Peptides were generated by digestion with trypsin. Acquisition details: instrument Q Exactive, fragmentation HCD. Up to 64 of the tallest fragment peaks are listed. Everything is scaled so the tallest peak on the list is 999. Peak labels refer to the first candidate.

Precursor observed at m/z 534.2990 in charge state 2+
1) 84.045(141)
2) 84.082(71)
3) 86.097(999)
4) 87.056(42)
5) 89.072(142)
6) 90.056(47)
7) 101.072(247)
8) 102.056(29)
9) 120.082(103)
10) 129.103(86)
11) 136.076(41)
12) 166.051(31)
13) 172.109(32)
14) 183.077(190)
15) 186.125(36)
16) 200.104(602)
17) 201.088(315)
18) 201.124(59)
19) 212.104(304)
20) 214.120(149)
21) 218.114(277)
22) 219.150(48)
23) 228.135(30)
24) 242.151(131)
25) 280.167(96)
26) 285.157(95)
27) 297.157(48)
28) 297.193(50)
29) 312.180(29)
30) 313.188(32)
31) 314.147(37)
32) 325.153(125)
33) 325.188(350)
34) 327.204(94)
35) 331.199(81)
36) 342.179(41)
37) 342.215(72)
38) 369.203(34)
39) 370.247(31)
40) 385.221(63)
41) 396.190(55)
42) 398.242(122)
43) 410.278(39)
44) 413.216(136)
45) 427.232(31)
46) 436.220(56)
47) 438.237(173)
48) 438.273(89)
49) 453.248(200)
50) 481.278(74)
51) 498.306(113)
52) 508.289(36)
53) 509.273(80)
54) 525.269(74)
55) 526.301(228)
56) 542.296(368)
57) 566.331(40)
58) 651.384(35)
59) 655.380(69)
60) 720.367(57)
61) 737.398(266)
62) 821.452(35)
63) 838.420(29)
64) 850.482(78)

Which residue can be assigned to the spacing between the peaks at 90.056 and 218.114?
The distance between the peaks is 128.058, which fits the residue mass of glutamine (Q), 128.059.

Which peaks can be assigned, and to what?
90.056 [y(1)]; 218.114 [y(2)]; 331.199 [y(3)]; 542.296 [y(5)]; 655.380 [y(6)]; 200.104 [b(2)]; 314.147 [b(4)]; 413.216 [b(5)]; 526.301 [b(6)]; 737.398 [b(8)]; 850.482 [b(9)]; 201.088 [y(2)-NH3]; 313.188 [y(3)-H2O]; 427.232 [y(4)-H2O]; 525.269 [y(5)-NH3]; 183.077 [b(2)-NH3]; 396.190 [b(5)-NH3]; 508.289 [b(6)-H2O]; 509.273 [b(6)-NH3]; 720.367 [b(8)-NH3]; 172.109 [a(2)]; 385.221 [a(5)]; 498.306 [a(6)]; 212.104 [int(PN)]; 214.120 [int(GGV)]; 228.135 [int(NI)]; 242.151 [int(IQ)]; 325.188 [int(LPN)]; 327.204 [int(GGVL)]; 342.179 [int(QGGV)]; 438.273 [int(LPNI)]; 453.248 [int(PNIQ)]; 84.045 [imm. Q-NH3]; 86.097 [imm. L/I]; 87.056 [imm. N]; 101.072 [imm. Q]

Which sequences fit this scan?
{"AQGGVLPNIQA": "very high, 99%"}

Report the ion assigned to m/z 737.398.
Peak m/z 737.398 -> b(8): the first 8 residues (AQGGVLPN), charge 1+.